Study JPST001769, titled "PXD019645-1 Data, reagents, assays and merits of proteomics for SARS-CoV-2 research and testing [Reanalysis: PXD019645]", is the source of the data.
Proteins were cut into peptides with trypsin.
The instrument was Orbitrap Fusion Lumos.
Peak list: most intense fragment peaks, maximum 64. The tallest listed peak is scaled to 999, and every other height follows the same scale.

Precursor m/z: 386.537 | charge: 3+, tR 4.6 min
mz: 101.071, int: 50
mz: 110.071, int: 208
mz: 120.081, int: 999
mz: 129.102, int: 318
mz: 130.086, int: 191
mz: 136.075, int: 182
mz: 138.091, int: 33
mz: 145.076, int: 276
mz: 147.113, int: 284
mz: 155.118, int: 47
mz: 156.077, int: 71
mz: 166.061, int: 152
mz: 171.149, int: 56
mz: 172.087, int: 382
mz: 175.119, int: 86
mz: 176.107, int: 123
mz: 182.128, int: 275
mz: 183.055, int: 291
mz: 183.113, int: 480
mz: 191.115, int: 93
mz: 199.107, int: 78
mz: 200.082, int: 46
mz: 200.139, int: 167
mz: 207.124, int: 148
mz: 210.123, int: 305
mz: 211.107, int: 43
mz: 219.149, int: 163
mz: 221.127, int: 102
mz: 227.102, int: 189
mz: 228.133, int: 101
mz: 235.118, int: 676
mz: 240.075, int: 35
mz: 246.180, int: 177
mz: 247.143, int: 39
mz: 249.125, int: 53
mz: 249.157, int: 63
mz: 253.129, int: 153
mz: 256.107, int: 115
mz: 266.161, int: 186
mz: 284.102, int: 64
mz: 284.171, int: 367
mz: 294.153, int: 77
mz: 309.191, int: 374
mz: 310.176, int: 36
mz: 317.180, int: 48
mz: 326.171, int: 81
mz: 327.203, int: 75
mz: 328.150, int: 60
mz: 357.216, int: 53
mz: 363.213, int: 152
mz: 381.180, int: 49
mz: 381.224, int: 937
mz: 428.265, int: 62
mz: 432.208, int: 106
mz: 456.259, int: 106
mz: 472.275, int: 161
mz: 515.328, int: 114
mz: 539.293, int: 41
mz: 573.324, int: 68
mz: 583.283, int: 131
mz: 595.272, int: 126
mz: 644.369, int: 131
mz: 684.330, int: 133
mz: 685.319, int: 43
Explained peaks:
101.07 → a1
110.07 → imm H
120.08 → imm F
129.10 → y1-H2O
130.09 → y1-NH3
147.11 → y1
191.12 → y3^2
200.14 → a2
207.12 → int PH-CO
210.12 → b2-H2O
211.11 → b2-NH3
219.15 → int VF-CO
221.13 → int FT-CO
228.13 → b2
235.12 → int PH
247.14 → int VF
249.13 → int FT
266.16 → y2-H2O
284.17 → y2
309.19 → b3-H2O
310.18 → b3-NH3
327.20 → b3
363.21 → y3-H2O
381.22 → y3
456.26 → b4-H2O
583.28 → y5
684.33 → y6
Interpretation: QVVFTSDPHK
Confidence: 99%
Mods: none | Formula: C52H80N14O16 | Calculated monoisotopic mass: 1156.5877 Da | Intensity explained: 58% | Bonds covered: 7 of 9 | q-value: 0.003 | Residues whose order the peaks leave open: Q1-V2, S6-D7